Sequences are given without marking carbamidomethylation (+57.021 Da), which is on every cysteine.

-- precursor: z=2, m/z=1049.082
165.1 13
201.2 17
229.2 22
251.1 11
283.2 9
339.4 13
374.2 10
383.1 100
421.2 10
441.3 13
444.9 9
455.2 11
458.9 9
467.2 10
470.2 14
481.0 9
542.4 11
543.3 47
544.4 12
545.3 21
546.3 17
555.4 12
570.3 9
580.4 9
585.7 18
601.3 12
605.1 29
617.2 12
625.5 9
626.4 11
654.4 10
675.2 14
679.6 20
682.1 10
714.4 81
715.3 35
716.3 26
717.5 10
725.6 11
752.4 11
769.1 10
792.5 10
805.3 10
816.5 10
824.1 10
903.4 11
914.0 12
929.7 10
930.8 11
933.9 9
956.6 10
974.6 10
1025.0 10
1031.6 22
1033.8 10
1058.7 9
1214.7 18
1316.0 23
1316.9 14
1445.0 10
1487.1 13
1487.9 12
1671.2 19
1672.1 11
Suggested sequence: DIVVGGAGLTGVELVTELAQR
Reliability: confident, 99%
Runners-up: none
PTMs: none; Molecular formula: C91H157N25O31; Calculated monoisotopic mass: 2096.1477 Da; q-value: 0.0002; Protein's organism: Deinococcus radiodurans; Measured neutral mass: 2096.149 Da
Ions assigned: y12 = 1316.0, b2 = 229.2, y17 = 1671.2, y11 = 1214.7, a2 = 201.2, y12 M+1 = 1316.9, y17 M+1 = 1672.1, y3 = 374.2, y8 = 929.7, y7 = 816.5, y9 = 1058.7

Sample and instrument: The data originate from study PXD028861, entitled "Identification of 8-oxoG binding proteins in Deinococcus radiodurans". The specimen is from Deinococcus radiodurans R1 = ATCC 13939 = DSM 20539. The proteins were cleaved with trypsin. The fragmentation method was HCD. Low-resolution MS/MS; allow 0.5 m/z on fragment masses.